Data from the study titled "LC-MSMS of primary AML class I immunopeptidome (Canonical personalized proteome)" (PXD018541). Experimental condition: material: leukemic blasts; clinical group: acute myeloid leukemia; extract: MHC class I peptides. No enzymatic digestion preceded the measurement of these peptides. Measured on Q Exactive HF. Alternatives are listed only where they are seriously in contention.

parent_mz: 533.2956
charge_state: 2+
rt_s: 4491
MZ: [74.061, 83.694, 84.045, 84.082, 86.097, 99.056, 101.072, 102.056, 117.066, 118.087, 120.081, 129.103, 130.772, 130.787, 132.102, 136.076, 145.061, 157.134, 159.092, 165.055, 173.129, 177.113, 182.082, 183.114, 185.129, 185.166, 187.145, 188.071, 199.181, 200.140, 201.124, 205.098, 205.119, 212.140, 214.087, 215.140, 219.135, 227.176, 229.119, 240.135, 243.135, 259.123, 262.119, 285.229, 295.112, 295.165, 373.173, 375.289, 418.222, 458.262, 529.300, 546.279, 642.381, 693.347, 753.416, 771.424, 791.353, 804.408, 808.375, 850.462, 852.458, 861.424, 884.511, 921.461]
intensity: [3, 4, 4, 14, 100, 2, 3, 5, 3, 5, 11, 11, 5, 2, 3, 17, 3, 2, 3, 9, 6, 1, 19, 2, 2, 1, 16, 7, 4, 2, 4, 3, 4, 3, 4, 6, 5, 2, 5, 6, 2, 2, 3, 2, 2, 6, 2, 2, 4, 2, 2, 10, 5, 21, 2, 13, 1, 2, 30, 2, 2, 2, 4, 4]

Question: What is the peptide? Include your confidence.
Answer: KTLDAIELY (0.99)

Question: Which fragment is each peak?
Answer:
182.082,y1
295.165,y2
458.262,b4
529.300,b5
642.381,b6
771.424,b7
884.511,b8
212.140,b2-H2O
753.416,b7-H2O
74.061,immonium T
84.045,immonium E-H2O
84.082,immonium K-NH3
86.097,immonium L/I
102.056,immonium E
136.076,immonium Y
Probable co-eluting peptide: GSLDFQRGW, charge 2, m/z 533.26; its peaks: b2 145.061, y1 205.098, y2 262.119, b4 373.173, y3 418.222, y4 546.279, y5 693.347, y6 808.375, b8 861.424, y7 921.461